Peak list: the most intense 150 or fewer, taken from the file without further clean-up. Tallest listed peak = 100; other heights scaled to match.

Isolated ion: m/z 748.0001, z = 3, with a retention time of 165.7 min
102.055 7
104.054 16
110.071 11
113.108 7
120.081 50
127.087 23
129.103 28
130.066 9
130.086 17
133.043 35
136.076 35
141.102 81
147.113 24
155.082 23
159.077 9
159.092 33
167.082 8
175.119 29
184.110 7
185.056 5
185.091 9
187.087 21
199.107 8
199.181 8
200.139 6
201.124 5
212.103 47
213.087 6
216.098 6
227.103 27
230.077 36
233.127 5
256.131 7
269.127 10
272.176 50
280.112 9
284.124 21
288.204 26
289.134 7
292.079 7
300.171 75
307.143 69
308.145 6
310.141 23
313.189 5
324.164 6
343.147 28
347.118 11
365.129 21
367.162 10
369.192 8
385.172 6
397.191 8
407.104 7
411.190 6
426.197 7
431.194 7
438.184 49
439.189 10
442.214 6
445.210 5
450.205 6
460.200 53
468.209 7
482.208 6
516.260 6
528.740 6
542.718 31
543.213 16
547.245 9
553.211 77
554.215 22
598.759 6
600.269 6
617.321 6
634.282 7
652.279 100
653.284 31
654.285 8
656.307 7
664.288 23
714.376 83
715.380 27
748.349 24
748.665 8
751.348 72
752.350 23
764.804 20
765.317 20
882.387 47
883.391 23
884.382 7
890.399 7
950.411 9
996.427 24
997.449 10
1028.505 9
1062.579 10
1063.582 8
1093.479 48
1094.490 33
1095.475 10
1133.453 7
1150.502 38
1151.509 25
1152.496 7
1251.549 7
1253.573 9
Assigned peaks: 147.11: y1 +K; 307.14: y2 +C(+57.02); 438.18: y3 +M; 553.21: y4 +D; 652.28: y5 +V; 751.35: y6 +V; 882.39: y7 +M; 996.43: y8 +N; 1093.48: y9 +P; 547.25: y9++; 1150.50: y10 +G; 1251.55: y11 +T; 300.17: b2 +IW; 460.20: b3 +C(+57.02); 664.29: b5 +FG; 129.10: y1-H2O; 130.09: y1-NH3; 289.13: y2-H2O; 272.18: a2; 127.09: internal GP-CO; 155.08: internal GP; 159.08: internal TG; 184.11: internal PN-CO; 199.11: internal PE-CO; 212.10: internal PN; 227.10: internal PE; 256.13: internal TGP; 269.13: internal GPN; 284.12: internal GPE; 292.08: internal MC(+57.02); 347.12: internal WC(+57.02); 365.13: internal C(+57.02)FG; 385.17: internal GPET; 407.10: internal DMC(+57.02); 431.19: internal FGPE; 442.21: internal PNMV; 445.21: internal MVVD; 656.31: internal PNMVVD; 102.06: immonium E; 104.05: immonium M; 120.08: immonium F; 133.04: immonium C(cam); 159.09: immonium W; 308.15: y2 isotope; 439.19: y3 isotope; 554.22: y4 isotope; 653.28: y5 isotope; 654.29: y5 2nd isotope; 752.35: y6 isotope; 883.39: y7 isotope; 1094.49: y9 isotope; 1151.51: y10 isotope
Proposed peptide: IWC(+57.02)FGPETTGPNMVVDMC(+57.02)K [0.99]
Modifications: carbamidomethylation on C3 and carbamidomethylation on C18; Calculated monoisotopic mass: 2240.9727 Da; Explained intensity: 63%; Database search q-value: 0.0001; Residues the ladder does not order: I1-W2, F4-G5, P6-T8

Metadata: Digestion of the proteins employed trypsin. The instrument used was Q Exactive.